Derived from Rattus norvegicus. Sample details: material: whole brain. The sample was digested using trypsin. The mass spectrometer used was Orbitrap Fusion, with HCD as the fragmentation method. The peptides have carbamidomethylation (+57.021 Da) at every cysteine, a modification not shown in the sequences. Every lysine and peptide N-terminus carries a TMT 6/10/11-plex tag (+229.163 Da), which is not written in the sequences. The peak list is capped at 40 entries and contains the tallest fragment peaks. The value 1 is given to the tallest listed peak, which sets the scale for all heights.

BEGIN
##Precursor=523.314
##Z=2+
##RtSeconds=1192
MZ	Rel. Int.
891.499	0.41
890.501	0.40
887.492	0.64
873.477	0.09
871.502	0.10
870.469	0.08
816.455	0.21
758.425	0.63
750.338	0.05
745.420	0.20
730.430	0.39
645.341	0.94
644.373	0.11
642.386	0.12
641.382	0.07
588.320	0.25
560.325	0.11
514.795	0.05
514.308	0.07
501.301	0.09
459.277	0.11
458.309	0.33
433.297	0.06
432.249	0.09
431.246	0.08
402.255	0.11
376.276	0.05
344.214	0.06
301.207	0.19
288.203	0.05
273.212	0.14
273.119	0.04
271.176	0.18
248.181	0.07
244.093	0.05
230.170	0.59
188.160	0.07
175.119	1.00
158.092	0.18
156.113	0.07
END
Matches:
- ATGEGLIR (very strong, 99%)
Mods: only the fixed ones | Formula: C42[13C]4H81N12[15N]O14 | Intensity explained: 68% | Protein match: Calsyntenin-3 (Clstn3, Q8R553) | Protein positions: 85-92 | Protein's organism: Rattus norvegicus | Order not fixed by the main ion series: none
Fragment ions:
175.119	y1
645.341	b5
758.425	b6
230.170	intact tag
730.430	a6
458.309	y4
588.320	b4
745.420	y7
301.207	b1
158.092	y1-NH3
271.176	y2-NH3
273.212	a1
402.255	b2
459.277	b3
560.325	a4
644.373	y6
871.502	b7
514.308	prec-H2O++
288.203	y2
514.795	prec-NH3++
244.093	internal-GEG